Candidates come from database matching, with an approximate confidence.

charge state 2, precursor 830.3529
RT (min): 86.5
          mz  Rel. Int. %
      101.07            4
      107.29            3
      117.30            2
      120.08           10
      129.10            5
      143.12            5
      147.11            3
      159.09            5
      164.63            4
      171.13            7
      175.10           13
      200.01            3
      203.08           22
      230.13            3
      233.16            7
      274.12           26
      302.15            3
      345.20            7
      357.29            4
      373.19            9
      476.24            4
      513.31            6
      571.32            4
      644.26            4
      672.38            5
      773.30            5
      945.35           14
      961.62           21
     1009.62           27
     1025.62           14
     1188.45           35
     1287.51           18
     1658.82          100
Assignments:
mz,ion
147.11,y1+
644.26,y5+
773.30,y6+
945.35,y8+
1188.45,y10+
1287.51,y11+
203.08,b2+
274.12,b3+
373.19,b4+
129.10,y1-H2O+
345.20,a4+
302.15,internal MAV
101.07,Imm-Q
159.09,Imm-W
Possible sequences:
1. AMAVVGWGDEC(+45.99)QGYK (secure, 99%)
PTMs: methylthio (MMTS) blocking on C11
Chemical formula: C71H106N18O22S3
Matched intensity: 40%
Bonds covered: 8 of 14
Order taken from the database: A1-M2, G6-W7, G8-D9, C11-Y14

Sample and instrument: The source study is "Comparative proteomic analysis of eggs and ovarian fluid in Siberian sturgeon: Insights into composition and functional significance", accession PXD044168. The sample was prepared from Acipenser baerii. Protease for the digest: trypsin. Recorded on Orbitrap Exploris 480.